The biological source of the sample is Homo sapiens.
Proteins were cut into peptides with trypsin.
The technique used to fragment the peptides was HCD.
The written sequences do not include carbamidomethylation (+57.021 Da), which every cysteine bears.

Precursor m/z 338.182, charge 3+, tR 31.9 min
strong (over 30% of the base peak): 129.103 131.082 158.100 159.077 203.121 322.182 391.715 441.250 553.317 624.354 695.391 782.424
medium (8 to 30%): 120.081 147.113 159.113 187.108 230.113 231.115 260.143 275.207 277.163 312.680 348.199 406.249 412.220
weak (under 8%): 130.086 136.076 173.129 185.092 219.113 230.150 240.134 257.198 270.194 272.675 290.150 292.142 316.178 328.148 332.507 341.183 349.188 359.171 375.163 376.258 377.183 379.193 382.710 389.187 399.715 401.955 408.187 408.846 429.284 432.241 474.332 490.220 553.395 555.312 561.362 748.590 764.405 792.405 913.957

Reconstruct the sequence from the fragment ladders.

The precursor at m/z 338.182, charge 3+, has a neutral mass of 1011.524 Da.

y ladder (C-terminus first), start = water + proton (19.018):
y1 147.113: +128.095 = K
y2 275.207: +128.094 = K
y3 406.249: +131.042 = M
y4 553.317: +147.068 = F
y5 624.354: +71.037 = A
y6 695.391: +71.037 = A
y7 782.424: +87.033 = S
Difference between MH+ and the last y ion: 230.11 = a gap that may be E + T, or M + V (this step gives no order)

b series, read from the N-terminus, starting from a proton (1.007):
b2 231.115: +230.108 = a gap that may be E + T, or M + V (this step gives no order)
b4 389.187: +158.072 = a gap that may be A + S, or G + T (this step gives no order)

Sequence with mass gaps: [gap 230.108]SAAFMKK.

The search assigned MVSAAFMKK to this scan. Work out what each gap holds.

MV weighs 230.109, for the gap of 230.108.
Calculated mass 1011.525 Da; observed 1011.524 Da.

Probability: 0.99
Fragment ions:
391.715 → y7++
203.121 → a2
624.354 → y5
441.250 → y8++
782.424 → y7
695.391 → y6
553.317 → y4
159.077 → int. SA
131.082 → int. SA-CO
129.103 → y1-H2O
406.249 → y3
120.081 → imm(F)
159.113 → int. VS-CO
275.207 → y2
231.115 → b2
187.108 → int. VS
312.680 → y5++
147.113 → y1
230.113 → int. SAA
348.199 → y6++
260.143 → int. MK
277.163 → y4++
130.086 → y1-NH3
290.150 → int. AAF
332.507 → precursor-NH3+++
377.183 → int. SAAF
432.241 → y8-H2O++
219.113 → int. AF
382.710 → y7-H2O++
389.187 → b4
257.198 → y2-H2O